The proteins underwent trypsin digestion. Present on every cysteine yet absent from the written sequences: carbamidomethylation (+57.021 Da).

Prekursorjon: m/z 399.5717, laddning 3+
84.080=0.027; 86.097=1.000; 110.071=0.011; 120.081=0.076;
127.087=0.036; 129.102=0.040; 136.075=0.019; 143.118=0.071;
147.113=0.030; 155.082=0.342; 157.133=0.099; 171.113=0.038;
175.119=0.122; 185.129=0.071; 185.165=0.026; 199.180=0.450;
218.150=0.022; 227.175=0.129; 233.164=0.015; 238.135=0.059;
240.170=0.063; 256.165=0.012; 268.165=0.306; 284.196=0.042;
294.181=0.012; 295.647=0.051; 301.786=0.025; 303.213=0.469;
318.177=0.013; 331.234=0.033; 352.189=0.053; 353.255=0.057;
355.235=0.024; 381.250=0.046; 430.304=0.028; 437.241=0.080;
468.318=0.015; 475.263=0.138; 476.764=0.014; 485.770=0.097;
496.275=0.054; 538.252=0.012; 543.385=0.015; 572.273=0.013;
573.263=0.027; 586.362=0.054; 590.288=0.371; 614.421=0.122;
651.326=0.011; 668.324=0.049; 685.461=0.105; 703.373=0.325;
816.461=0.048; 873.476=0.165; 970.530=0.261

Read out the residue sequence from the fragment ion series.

The precursor is at m/z 399.5717, its charge is 3+, and its neutral mass is 1195.693 Da.

Here is the y series, read from the C-terminus and starting from water plus a proton (19.018):
y1 175.119: +156.101 = R
y2 303.213: +128.094 = K
y4 475.263: +172.050 = a mass that would fit D + G
y5 590.288: +115.025 = possibly D
y6 703.373: +113.085 = L/I
y7 816.461: +113.088 = L/I
y8 873.476: +57.015 = G
y9 970.530: +97.054 = P
Mass difference, last y ion to MH+: 226.17 = possibly L/I + L/I

b-ion ladder, read starting at the N-terminus, from a single proton (1.007):
b2 227.175: +226.168 = possibly L/I + L/I
b4 381.250: +154.075 = a mass that would fit G + P

Combined: [226.168]PGLL[115.025][172.050]KR. These steps give only the mass of each gap. Read L as L or I.

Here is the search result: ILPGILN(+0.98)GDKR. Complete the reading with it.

- IL: calculated 226.168, observed 226.168
- N(+0.98): calculated 115.027, observed 115.025
- GD: calculated 172.048, observed 172.050
Total: 1195.692 Da calculated, 1195.693 Da from the precursor.

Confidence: firm
Annotated peaks:
175.119 → y1+
303.213 → y2+
475.263 → y4+
238.135 → y4++
590.288 → y5+
295.647 → y5++
703.373 → y6+
352.189 → y6++
816.461 → y7+
873.476 → y8+
437.241 → y8++
970.530 → y9+
485.770 → y9++
227.175 → b2+
381.250 → b4+
572.273 → y5-H2O+
573.263 → y5-NH3+
476.764 → y9-H2O++
199.180 → a2+
353.255 → a4+
127.087 → PG-CO internal
143.118 → GI-CO internal
155.082 → PG internal
171.113 → GI internal
268.165 → LPG internal
284.196 → GIL internal
496.275 → PGILN(+0.98) internal
84.080 → immonium K-NH3
86.097 → immonium L/I